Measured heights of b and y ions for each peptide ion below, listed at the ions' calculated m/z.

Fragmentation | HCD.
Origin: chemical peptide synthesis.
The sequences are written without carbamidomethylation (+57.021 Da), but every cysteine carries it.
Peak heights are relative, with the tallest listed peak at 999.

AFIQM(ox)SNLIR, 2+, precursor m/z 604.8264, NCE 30
175.119 350 y1
219.113 979 b2
288.203 190 y2
332.197 170 b3
375.202 20 y6(2+)
401.287 110 y3
439.232 320 y7(2+)
460.255 50 b4
495.774 330 y8(2+)
515.330 100 y4
569.308 80 y9(2+)
602.362 529 y5
607.291 40 b5
749.397 849 y6
877.456 999 y7
921.450 40 b8
990.540 440 y8

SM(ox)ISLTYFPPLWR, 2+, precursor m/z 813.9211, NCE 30
175.119 110 y1
235.075 799 b2
348.159 200 b3
361.198 60 y2
435.191 140 b4
571.335 90 y4
668.388 999 y5
815.456 509 y6
978.520 410 y7
1079.567 629 y8
1192.651 250 y9
1279.683 400 y10
1392.767 150 y11

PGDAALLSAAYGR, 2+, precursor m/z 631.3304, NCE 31
155.081 119 b2
175.119 87 y1
232.140 76 y2
270.108 717 b3
341.146 434 b4
395.204 65 y3
412.183 510 b5
466.241 195 y4
525.267 304 b6
537.278 228 y5
624.310 966 y6
638.351 109 b7
725.383 11 b8
737.394 999 y7
850.478 815 y8
867.457 22 b10
921.515 510 y9
992.552 217 y10
1107.579 174 y11
1164.601 326 y12

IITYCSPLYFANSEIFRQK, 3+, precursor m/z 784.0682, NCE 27
227.175 280 b2
328.223 100 b3
431.272 30 y3
578.341 40 y4
620.328 20 y10(2+)
691.425 30 y5
701.859 30 y11(2+)
758.401 10 y12(2+)
806.928 320 y13(2+)
820.468 20 y6
850.444 330 y14(2+)
907.500 50 y7
930.459 559 y15(2+)
1011.991 290 y16(2+)
1021.543 60 y8
1062.515 999 y17(2+)
1092.580 100 y9
1119.057 60 y18(2+)
1239.648 120 y10
1402.711 50 y11
1612.848 60 y13
1699.880 20 y14

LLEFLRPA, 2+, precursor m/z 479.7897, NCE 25
187.108 100 y2
227.175 390 b2
343.209 70 y3
356.218 80 b3
386.739 40 b6(2+)
456.293 120 y4
603.361 320 y5
616.370 20 b5
732.404 999 y6
772.472 80 b6
845.488 140 y7

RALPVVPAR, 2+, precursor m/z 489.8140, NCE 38
175.119 999 y1
219.645 40 b4(2+)
228.146 80 b2
246.156 20 y2
319.703 110 y6(2+)
341.230 200 b3
343.209 270 y3
367.240 10 b7(2+)
438.282 20 b4
442.277 110 y4
537.351 310 b5
541.346 60 y5
636.419 280 b6
638.398 420 y6
733.472 20 b7
751.482 130 y7
804.509 70 b8
822.520 190 y8

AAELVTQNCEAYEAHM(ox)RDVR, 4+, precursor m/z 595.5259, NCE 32
143.081 500 b2
175.119 100 y1
272.124 529 b3
274.187 999 y2
385.208 290 b4
398.189 20 y9(3+)
415.208 10 y6(2+)
450.727 90 y7(2+)
484.277 140 b5
515.248 80 y8(2+)
518.226 10 y12(3+)
556.240 20 y13(3+)
585.324 20 b6
596.780 280 y9(2+)
598.926 20 y14(3+)
632.299 500 y10(2+)
632.609 130 y15(3+)
665.632 20 y16(3+)
696.820 320 y11(2+)
703.326 20 y17(3+)
776.835 270 y12(2+)
833.857 619 y13(2+)
897.886 170 y14(2+)
917.890 50 b16(2+)
948.410 310 y15(2+)
997.944 70 y16(2+)

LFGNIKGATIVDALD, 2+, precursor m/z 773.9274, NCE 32
134.045 110 y1
247.129 919 y2
261.160 599 b2
318.181 100 b3
432.224 270 b4
451.758 110 b9(2+)
508.300 140 b10(2+)
545.308 380 b5
557.835 170 b11(2+)
615.340 999 y12(2+)
673.403 120 b6
801.462 250 b8
902.509 849 b9
1002.547 80 y10
1015.594 799 b10
1114.662 170 b11
1115.631 100 y11
1229.674 290 y12
1300.726 320 b13

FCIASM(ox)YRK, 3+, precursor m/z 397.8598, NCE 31
147.113 55 y1
303.214 69 y2
307.160 69 y4(2+)
308.106 278 b2
350.676 347 y5(2+)
386.195 472 y6(2+)
421.190 28 b3
442.737 194 y7(2+)
466.277 278 y3
522.752 125 y8(2+)
613.313 125 y4
700.345 597 y5
771.382 999 y6
884.466 42 y7